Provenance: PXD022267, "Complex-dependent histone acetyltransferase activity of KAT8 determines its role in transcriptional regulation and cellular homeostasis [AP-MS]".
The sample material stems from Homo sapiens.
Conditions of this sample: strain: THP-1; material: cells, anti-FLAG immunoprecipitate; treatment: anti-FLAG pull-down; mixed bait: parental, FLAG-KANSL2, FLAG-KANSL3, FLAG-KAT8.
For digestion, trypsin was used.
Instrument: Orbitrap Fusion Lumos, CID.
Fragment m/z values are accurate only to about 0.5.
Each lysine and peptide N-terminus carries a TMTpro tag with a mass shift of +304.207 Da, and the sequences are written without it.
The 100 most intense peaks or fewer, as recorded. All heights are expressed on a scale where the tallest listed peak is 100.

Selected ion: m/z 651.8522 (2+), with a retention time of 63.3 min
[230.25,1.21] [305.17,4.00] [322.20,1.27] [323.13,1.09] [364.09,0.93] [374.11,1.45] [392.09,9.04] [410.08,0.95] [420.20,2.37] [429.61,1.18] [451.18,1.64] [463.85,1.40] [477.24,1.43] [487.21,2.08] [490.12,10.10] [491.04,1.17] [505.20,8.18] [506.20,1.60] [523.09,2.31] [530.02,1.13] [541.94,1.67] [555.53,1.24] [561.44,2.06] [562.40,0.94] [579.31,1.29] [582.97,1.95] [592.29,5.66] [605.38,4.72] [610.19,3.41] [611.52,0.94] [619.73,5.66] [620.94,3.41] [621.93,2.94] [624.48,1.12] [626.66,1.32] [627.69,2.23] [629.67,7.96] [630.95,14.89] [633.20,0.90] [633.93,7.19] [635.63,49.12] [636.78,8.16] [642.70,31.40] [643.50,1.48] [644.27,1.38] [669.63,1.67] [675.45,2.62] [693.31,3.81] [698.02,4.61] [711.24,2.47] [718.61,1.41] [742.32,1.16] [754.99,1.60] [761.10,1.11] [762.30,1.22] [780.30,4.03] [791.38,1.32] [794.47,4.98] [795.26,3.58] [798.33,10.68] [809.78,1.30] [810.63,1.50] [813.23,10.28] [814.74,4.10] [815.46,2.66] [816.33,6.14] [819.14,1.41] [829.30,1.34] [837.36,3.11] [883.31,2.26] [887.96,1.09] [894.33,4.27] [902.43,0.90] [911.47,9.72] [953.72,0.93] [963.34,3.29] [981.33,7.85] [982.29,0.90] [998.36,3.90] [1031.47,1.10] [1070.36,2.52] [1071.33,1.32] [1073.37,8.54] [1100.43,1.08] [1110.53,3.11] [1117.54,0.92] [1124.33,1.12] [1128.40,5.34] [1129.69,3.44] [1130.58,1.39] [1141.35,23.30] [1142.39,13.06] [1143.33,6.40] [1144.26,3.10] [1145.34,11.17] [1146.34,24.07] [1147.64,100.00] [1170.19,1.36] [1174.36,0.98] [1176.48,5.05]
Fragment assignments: 523.09: y_5; 610.19: y_6 +S; 711.24: y_7 +T; 798.33: y_8 +S; 911.47: y_9 +I; 392.09: b_1 +S; 505.20: b_2 +I; 837.36: b_6; 981.33: b_8 +GS; 1128.40: b_9 +F; 487.21: b_2-H2O; 675.45: b_4-H2O; 963.34: b_8-H2O; 1110.53: b_9-H2O; 642.70: parent-H2O++; 506.20: b_2 isotope; 982.29: b_8 isotope
Top hit: SISTSGGSFR (confident)
Mods: only the fixed ones; Theoretical neutral mass: 1301.6900 Da; Intensity explained: 20%; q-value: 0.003; From protein: Keratin, type II cytoskeletal 5 (KRT5, P13647); Taxon: Homo sapiens